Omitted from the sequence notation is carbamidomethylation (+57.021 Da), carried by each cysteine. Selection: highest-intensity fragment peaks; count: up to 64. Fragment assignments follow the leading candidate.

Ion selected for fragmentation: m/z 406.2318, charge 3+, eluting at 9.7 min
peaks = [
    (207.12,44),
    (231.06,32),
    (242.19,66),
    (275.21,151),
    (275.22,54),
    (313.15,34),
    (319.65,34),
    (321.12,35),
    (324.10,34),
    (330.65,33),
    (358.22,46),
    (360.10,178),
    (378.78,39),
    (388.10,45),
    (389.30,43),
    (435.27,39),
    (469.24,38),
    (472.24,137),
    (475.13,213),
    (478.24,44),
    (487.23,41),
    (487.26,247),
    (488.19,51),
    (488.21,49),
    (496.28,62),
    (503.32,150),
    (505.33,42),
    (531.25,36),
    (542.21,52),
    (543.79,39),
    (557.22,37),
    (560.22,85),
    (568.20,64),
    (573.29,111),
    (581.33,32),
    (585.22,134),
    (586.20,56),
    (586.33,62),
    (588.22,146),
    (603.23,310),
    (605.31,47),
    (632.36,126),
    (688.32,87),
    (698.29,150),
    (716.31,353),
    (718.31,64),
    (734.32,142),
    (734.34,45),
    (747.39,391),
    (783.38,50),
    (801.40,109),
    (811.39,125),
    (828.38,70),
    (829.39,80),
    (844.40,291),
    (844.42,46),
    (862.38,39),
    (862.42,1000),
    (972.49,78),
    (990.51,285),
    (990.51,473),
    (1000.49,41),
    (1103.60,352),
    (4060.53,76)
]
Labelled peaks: 231.06 -> int(DD) | 242.19 -> int(LK) | 275.21 -> y2 | 360.10 -> int(DDE) | 472.24 -> int(LKDD) | 475.13 -> int(DDED) | 503.32 -> y4 | 632.36 -> y5 | 747.39 -> y6 | 801.40 -> a7 | 811.39 -> b7-18 | 829.39 -> b7 | 844.40 -> y7-18 | 862.42 -> y7 | 990.51 -> y8 | 1103.60 -> y9
Ranked matches:
- ILKDDEDLKK | tentative, 50%
- ILKDDEDIKK | tentative, 50%
Mass alone cannot separate the I and L versions.

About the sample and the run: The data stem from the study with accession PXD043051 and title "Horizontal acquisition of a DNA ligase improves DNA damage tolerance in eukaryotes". The material is from Adineta vaga. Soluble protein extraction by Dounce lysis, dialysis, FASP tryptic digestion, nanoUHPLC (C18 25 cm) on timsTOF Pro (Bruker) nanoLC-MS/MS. Conditions of this sample: material: whole animal soluble protein extract. Digested with trypsin. The spectra were recorded on timsTOF Pro.